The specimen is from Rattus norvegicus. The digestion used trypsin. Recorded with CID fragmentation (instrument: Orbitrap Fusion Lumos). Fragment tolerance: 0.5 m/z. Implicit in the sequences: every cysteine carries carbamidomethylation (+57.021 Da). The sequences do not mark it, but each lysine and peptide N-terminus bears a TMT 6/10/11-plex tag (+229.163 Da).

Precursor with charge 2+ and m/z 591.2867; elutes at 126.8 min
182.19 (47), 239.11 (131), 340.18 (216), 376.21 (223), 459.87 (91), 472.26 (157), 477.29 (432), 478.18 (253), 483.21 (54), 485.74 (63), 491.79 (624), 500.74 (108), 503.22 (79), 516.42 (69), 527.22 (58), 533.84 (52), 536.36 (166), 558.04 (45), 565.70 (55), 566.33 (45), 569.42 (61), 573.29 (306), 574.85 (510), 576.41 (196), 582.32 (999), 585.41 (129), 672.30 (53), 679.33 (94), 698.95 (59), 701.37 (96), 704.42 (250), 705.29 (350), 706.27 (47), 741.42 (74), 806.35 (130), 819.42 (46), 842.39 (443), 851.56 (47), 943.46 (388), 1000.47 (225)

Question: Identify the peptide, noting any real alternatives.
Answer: YGGTAYTGY
Reliability: 98%

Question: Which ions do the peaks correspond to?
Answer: 182.19 -> y(1); 239.11 -> y(2); 340.18 -> y(3); 503.22 -> y(4); 679.33 -> b(5); 842.39 -> b(6); 943.46 -> b(7); 1000.47 -> b(8); 582.32 -> p-18^2

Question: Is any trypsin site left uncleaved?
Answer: None.

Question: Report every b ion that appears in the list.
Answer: b5, b6, b7 and b8.